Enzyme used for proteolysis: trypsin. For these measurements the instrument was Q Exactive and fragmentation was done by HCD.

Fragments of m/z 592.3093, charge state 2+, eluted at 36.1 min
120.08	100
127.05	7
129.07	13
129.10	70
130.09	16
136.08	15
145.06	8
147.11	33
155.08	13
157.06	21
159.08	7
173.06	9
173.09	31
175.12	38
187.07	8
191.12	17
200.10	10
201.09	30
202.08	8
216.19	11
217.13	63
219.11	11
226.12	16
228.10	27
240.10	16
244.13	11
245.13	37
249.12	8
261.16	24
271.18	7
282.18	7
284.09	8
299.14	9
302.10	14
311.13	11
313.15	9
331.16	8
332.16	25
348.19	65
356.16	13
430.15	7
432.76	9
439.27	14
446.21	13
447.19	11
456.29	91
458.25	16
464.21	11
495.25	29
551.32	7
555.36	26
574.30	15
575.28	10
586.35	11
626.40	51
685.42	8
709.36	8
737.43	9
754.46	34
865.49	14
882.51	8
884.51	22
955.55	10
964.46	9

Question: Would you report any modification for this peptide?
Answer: Yes; deamidation on N1.

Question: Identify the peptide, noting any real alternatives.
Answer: {"N(deam)GEQQAVPALR": "firm, 98%"}

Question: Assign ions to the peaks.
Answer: 175.12: y1 | 456.29: y4 | 555.36: y5 | 626.40: y6 | 754.46: y7 | 882.51: y8 | 173.06: b2 | 302.10: b3 | 430.15: b4 | 271.18: y2-NH3 | 439.27: y4-NH3 | 737.43: y7-NH3 | 865.49: y8-NH3 | 284.09: b3-H2O | 145.06: a2 | 282.18: PAL internal

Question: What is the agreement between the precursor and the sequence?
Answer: The calculated m/z is 592.3069, so the error is +4.0 ppm.

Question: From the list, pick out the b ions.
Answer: b2, b3 and b4.

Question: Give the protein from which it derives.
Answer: Protein disulfide-isomerase A5 (Pdia5, Q921X9), residues 358 to 368.

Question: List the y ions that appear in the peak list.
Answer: y1, y4, y5, y6, y7 and y8.